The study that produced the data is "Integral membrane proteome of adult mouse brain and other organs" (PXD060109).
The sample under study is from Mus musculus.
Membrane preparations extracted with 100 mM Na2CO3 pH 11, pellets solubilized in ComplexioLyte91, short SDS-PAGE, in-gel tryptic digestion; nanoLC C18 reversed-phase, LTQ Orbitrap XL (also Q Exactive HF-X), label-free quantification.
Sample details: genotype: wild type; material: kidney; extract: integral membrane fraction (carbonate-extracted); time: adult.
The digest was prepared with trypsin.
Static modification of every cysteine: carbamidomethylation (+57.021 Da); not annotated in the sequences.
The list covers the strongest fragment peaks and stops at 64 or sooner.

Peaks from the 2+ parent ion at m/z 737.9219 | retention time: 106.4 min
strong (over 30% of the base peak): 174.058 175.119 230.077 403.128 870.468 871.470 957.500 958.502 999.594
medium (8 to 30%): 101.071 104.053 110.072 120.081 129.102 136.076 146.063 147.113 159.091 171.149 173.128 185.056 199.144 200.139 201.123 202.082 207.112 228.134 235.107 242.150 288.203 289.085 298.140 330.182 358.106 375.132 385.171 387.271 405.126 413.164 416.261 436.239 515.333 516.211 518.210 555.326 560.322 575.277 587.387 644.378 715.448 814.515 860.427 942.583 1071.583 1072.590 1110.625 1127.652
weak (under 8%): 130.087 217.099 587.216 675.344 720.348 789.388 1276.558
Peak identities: 175.119 (y1) | 387.271 (y3) | 587.387 (y5) | 715.448 (y6) | 814.515 (y7) | 999.594 (y9) | 1127.652 (y10) | 235.107 (b2) | 1110.625 (y10-NH3) | 555.326 (y10-H2O++) | 217.099 (b2-H2O) | 330.182 (b3-H2O) | 207.112 (a2) | 101.071 (immonium Q) | 120.081 (immonium F)
Putative peptide: FSLQGQVQTVLVR
Probability correct: 0.99
PTMs: none
Calculated mass: 1473.8304 Da
Precursor mass error: -0.8 ppm
From protein: Transmembrane protein 82 (Tmem82, Q8R115)
Taxon: Mus musculus
Order taken from the database: F1-S2, G5-Q6, T9-V10, L11-V12